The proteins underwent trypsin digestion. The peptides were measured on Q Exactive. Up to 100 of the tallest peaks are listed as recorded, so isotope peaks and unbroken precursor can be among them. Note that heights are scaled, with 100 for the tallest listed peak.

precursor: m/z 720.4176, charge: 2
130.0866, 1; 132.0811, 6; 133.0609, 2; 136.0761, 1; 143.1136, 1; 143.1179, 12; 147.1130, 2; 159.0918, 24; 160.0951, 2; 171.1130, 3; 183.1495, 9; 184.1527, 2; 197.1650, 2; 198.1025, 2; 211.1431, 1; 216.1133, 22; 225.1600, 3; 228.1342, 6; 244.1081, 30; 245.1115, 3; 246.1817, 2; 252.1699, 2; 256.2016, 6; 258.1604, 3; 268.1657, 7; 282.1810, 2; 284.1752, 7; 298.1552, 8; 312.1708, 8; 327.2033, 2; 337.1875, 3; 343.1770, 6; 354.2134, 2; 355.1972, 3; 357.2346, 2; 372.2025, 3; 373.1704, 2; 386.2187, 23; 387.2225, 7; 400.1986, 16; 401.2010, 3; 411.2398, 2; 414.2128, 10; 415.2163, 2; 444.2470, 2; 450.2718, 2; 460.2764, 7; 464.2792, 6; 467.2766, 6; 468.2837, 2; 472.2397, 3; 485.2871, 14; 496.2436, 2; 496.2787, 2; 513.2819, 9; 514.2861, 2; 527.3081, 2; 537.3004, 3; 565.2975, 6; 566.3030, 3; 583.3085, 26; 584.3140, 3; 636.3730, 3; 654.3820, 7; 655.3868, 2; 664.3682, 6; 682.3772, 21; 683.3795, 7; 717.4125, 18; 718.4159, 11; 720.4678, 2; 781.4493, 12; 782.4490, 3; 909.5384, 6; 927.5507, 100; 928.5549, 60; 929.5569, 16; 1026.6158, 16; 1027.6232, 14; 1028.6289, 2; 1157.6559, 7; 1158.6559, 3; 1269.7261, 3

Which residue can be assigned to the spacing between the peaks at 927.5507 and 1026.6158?
Gap 99.0651: valine (V), residue mass 99.0684.

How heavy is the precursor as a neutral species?
That works out to 1438.821 Da: (m/z − 1.00728) × 2.

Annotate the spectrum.
ion	m/z
y1 +K	147.1130
y2 +V	246.1817
y4 +DV	460.2764
y7 +GSL	717.4125
y9 +PI	927.5507
y9²⁺	464.2792
y10 +V	1026.6158
y12 +GW	1269.7261
b2 +GI	171.1130
b3 +G	228.1342
b4 +W	414.2128
b5 +V	513.2819
y1-NH3	130.0866
y9-H2O	909.5384
a2	143.1179
a4	386.2187
a5	485.2871
int(PI-CO)	183.1495
int(PI)	211.1431
int(GW-CO)	216.1133
int(GW)	244.1081
int(PIG)	268.1657
int(GWV)	343.1770
int(PIGS)	355.1972
int(GSLD)	373.1704
int(SLDV)	415.2163
int(PIGSL)	468.2837
int(PIGSLD)	583.3085
imm(W)	159.0918
imm(W)+i	160.0951
int(PI-CO)+i	184.1527
int(GW)+i	245.1115
a4+i	387.2225
b5+i	514.2861
int(PIGSLD)+i	584.3140
y7+i	718.4159
y9+i	928.5549
y9+2i	929.5569
y10+i	1027.6232
y10+2i	1028.6289

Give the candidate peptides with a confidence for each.
GIGWVPIGSLDVVK (99%)